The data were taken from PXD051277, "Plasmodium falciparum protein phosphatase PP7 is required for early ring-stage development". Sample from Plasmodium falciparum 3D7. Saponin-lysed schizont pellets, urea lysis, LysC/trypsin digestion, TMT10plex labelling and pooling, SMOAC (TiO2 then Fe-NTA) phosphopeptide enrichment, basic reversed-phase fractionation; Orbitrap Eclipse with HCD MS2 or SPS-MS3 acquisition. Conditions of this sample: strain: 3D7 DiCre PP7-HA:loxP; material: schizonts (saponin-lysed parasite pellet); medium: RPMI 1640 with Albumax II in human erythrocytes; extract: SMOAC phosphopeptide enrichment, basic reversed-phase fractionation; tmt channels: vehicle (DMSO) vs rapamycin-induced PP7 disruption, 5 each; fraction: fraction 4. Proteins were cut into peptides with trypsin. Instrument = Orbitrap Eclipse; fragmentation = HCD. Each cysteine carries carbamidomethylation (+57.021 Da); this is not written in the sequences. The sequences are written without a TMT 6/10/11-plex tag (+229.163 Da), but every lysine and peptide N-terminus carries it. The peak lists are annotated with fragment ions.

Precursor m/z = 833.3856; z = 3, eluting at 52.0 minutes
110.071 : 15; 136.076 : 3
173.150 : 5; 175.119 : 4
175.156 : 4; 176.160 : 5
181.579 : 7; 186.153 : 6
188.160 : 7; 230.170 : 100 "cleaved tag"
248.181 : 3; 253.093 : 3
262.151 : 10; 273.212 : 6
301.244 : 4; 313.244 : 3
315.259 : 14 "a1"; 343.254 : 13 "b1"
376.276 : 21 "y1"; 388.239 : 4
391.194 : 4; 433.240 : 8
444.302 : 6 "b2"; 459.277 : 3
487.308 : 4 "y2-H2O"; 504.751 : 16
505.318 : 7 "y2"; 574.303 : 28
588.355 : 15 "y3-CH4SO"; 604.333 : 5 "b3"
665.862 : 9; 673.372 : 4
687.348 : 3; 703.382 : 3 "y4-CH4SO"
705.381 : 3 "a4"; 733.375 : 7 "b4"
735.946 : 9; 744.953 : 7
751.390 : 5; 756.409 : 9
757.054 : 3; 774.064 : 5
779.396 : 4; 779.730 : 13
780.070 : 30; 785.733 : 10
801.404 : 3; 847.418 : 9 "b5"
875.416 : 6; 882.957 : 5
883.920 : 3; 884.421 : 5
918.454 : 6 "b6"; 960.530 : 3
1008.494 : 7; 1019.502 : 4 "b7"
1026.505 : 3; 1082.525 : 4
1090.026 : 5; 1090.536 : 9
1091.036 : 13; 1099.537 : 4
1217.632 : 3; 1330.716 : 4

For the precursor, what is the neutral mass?
With 1.00728 as the proton mass, (m/z − 1.00728) × 3 = 2497.135 Da.

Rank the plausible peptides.
  ITCENATQRS[+79.9663]FNDM[+15.9949]EK	95%

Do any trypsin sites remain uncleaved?
1, after R9.

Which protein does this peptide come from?
Zinc finger protein, putative (PF3D7_0818100, Q8IB16), residues 430 to 445.